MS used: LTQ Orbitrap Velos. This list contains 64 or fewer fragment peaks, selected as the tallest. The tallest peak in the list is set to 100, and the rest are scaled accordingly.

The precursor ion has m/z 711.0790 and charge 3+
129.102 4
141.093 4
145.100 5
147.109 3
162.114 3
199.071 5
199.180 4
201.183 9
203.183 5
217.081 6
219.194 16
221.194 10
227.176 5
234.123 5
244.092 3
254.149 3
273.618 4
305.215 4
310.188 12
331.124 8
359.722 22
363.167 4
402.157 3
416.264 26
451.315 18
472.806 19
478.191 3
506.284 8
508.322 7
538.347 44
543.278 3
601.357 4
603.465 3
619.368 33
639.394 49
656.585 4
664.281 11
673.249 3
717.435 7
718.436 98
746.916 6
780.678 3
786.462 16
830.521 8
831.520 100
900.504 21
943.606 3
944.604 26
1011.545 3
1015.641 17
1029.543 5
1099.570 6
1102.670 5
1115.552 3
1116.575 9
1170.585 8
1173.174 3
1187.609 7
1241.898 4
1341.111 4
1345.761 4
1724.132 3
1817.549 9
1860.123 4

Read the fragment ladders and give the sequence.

The precursor m/z of 711.0790 at charge 3+ translates to a neutral mass of 2130.215 Da.

In the y series, reading runs from the C-terminus and begins at water plus a proton (19.018):
y1 451.315: +432.297 = K(+304.21)
y2 538.347: +87.032 = S
y3 639.394: +101.047 = T
y4 786.462: +147.068 = F
y5 900.504: +114.042 = N
y6 1029.543: +129.039 = E
y7 1116.575: +87.032 = S
y8 1187.609: +71.034 = A
Remaining mass between the last y ion and MH+: 943.61 = a gap, not read here

The b series goes from the N-terminus, and its starting value is a proton (1.007):
b2 506.284: +505.277 = a gap, perhaps N + S, after taking off the terminal +304.21
b3 619.368: +113.084 = L/I
b4 718.436: +99.068 = V
b5 831.520: +113.084 = L/I
b6 944.604: +113.084 = L/I
b7 1015.641: +71.037 = A
b8 1102.670: +87.029 = S
b10 1345.761: +243.091 = a gap, perhaps D + Q, or E + N, or G + W

So far the sequence reads <gap 505.277>LVLLASENFTSK[+304.2054], with masses in place of the unread parts. L = Leu or Ile.

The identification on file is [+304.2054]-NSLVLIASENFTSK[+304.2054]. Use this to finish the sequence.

The gap of 505.277 is [+304.2054]-NS, calculated 505.280.
Peptide mass: 2130.215 Da (calculated).

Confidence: 99%
Peak annotations: 831.52 b5, 718.44 b4, 639.39 y3, 538.35 y2, 619.37 b3, 944.60 b6, 900.50 y5, 451.32 y1, 1015.64 b7, 786.46 y4, 1116.58 y7, 506.28 b2, 331.12 internal-SEN, 1170.59 y8-NH3, 1187.61 y8, 217.08 internal-SE, 199.07 internal-SE-H2O, 1102.67 b8, 1029.54 y6, 227.18 internal-LI, 1345.76 b10, 305.22 tag ion, 601.36 b3-H2O, 363.17 internal-NFT, 199.18 internal-LI-CO, 478.19 internal-SENF, 402.16 internal-ASEN, 244.09 internal-EN, 1011.55 y6-H2O